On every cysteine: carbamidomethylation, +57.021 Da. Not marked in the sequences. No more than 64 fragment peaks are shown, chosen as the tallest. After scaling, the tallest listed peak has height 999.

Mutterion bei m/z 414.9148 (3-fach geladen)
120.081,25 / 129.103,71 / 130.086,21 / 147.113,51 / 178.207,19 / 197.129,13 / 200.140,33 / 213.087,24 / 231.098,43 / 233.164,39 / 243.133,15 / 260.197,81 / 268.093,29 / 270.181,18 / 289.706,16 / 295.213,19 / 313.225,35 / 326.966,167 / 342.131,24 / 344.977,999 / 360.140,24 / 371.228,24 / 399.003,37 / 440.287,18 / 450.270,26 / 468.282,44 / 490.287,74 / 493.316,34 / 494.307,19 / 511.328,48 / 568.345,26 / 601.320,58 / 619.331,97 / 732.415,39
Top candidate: AKLPTLETEIK
ID confidence: 99%
Molecular formula: C56H99N13O18 | Precursor mass error: -0.4 ppm | Explained intensity: 33% | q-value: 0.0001 | Protein: Defective in cullin neddylation protein (LOC113492966, A0A7E5VE53) | Location: 139-149 | Protein's organism: Trichoplusia ni | Measured neutral mass: 1241.723 Da | Order not shown by the fragments: A1-K2, P4-T5, T8-E9
Annotated peaks:
- y1-H2O, 129.103
- y1-NH3, 130.086
- y1, 147.113
- b4-NH3++, 197.129
- b2, 200.140
- y2, 260.197
- b3-H2O, 295.213
- b3, 313.225
- internal-ETE-H2O, 342.131
- internal-ETE, 360.140
- y3-H2O, 371.228
- internal-KLPT, 440.287
- y4, 490.287
- b5-H2O, 493.316
- b5, 511.328
- y5-H2O, 601.320
- y5, 619.331
- y6, 732.415

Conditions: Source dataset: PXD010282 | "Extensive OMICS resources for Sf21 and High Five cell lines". Species listed for the study: Spodoptera frugiperda and Trichoplusia ni. Conditions of this sample: strain: High Five; material: cells; extract: tryptic peptides, high pH reversed-phase prefractionated; method: MaxQuant Andromeda peak list, HCD FTMS. Protease: trypsin. Peaks come from MaxQuant's processed lists, in which most multiply charged fragments are given as 1+.